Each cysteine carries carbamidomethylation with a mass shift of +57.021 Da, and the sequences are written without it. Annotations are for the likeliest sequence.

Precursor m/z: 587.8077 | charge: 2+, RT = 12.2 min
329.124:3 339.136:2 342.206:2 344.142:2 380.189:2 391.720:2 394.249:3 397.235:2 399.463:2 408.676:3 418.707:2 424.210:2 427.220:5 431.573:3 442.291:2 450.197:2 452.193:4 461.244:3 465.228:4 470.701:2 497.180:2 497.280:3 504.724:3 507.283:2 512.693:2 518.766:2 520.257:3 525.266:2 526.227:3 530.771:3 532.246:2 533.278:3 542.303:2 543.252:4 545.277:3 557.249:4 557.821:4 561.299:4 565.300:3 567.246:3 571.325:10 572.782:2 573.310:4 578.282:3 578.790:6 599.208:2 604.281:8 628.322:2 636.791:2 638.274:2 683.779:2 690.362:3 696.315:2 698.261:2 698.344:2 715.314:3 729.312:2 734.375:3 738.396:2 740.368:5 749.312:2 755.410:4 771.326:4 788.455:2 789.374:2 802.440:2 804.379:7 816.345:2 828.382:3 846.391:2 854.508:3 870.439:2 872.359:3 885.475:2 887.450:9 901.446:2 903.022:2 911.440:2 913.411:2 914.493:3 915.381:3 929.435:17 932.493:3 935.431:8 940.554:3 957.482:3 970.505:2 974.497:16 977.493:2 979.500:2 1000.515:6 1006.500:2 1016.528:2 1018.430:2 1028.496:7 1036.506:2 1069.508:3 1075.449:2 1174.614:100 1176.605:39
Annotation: 571.325 y5, 887.450 y7, 974.497 y8, 604.281 b5, 929.435 b8, 465.228 b8^2+, 1028.496 b9, 870.439 y7-17, 957.482 y8-17, 911.440 b8-18
Best match: SLSCRPPMVK - 98%
PTMs: only the fixed ones
Molecular formula: C49H87N15O14S2
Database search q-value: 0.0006
Protein match: von Willebrand factor (VWF, P04275)
Protein positions: 764-773
Organism: Homo sapiens
Stretches of unproven order: S1-L2, C4-R5, P6-M8

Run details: Species: Homo sapiens. Leaflet tissue homogenised in T-PER with protease inhibitors, acetone precipitation, urea, DTT/iodoacetamide, trypsin digestion, C18 ZipTip desalting; nanoUHPLC C18 (Bruker Fifteen column), timsTOF Pro DDA-PASEF, positive mode. The proteins had been digested by trypsin.